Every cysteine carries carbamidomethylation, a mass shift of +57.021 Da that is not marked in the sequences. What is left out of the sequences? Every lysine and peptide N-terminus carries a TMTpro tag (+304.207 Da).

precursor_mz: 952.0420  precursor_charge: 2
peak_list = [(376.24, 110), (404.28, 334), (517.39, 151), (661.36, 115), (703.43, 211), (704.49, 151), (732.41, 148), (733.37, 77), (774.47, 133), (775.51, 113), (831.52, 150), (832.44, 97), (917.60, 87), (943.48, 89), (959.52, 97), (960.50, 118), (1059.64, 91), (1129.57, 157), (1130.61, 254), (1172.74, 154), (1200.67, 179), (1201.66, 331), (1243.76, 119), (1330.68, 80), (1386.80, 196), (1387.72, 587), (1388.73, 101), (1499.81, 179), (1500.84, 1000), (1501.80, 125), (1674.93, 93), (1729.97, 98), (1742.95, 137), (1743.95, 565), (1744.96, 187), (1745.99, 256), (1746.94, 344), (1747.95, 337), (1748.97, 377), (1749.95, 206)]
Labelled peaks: 661.36 is y6; 732.41 is y7; 959.52 is y9; 1129.57 is y11; 1200.67 is y12; 1386.80 is y14; 1499.81 is y15; 404.28 is b1; 517.39 is b2; 703.43 is b4; 774.47 is b5; 831.52 is b6; 376.24 is a1; 733.37 is y7 iso1; 832.44 is b6 iso1
Proposed peptide: VLGEAGINIAGMQVAR
Probability: 0.99
Elemental formula: C76[13C]7H144N22[15N]2O24S; Mass error: +0.7 ppm; Share of listed intensity explained: 28%; Protein: D-3-phosphoglycerate dehydrogenase (KY5_5674, A0A291QGG2); Protein's organism: Streptomyces formicae; Order not shown by the fragments: G3-E4, N8-I9, G11-R16

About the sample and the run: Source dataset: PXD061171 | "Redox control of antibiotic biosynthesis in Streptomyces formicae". The sample was prepared from Streptomyces formicae. The sample: material: whole-cell biomass; medium: SFM agar; time: 5 days growth. The protein sample was treated with trypsin for digestion. Recorded with CID fragmentation (instrument: Orbitrap Eclipse). Expect fragment mass errors of up to 0.5 m/z.